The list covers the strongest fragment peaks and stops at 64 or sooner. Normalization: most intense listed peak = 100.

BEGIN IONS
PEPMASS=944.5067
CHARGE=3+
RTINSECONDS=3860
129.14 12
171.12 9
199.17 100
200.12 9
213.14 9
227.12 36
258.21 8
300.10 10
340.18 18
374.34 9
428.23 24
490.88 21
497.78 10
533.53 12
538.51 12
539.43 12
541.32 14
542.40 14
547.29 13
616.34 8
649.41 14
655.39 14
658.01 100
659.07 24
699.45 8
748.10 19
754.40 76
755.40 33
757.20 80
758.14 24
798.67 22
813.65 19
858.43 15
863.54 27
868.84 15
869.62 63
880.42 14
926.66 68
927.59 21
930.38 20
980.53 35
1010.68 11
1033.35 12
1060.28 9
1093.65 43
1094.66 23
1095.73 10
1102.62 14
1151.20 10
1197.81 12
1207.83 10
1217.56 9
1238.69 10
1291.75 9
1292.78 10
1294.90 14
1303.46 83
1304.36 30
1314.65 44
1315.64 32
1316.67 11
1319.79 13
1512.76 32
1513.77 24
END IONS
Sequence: IIPDSKINVPELPTPDEDNKLEVQK (prob. 0.99)
Modified residues: none; Formula: C125H207N31O43; Calculated mass: 2830.4964 Da; Intensity explained: 54%; Backbone bonds with an ion: 13 of 24; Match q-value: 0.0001; From protein: Centromere/kinetochore protein zw10 homolog (ZW10, O43264); Observed mass: 2830.498 Da; Order not shown by the fragments: P3-D4, S5-I7, N8-V9, P10-E11, P13-T14, N19-K20, L21-E22, V23-K25
Labelled peaks:
199.17 a(2)
227.12 b(2)
258.21 y(2)-NH3
374.34 y(3)
490.88 b(9)(2+)
616.34 y(5)
658.01 y(11)(2+)
699.45 y(12)-H2O(2+)
748.10 y(13)-H2O(2+)
757.20 y(13)(2+)
798.67 y(21)(3+)
813.65 y(14)(2+)
858.43 y(7)
926.66 y(16)(2+)
930.38 b(17)(2+)
980.53 b(9)
1033.35 y(18)(2+)
1102.62 y(9)
1217.56 y(10)
1303.46 y(23)(2+)
1314.65 y(11)
1315.64 y(11) iso1
1319.79 b(12)
1512.76 y(13)
1513.77 y(13) iso1

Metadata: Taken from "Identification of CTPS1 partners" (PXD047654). The sample material stems from Homo sapiens. Recorded for this sample: strain: HEK293T; material: cells; extract: GFP-Trap immunoprecipitate, on-bead tryptic digest. Enzymatic digestion was performed using trypsin. Recorded with HCD fragmentation (instrument: Orbitrap Fusion). Low-resolution MS/MS; allow 0.5 m/z on fragment masses.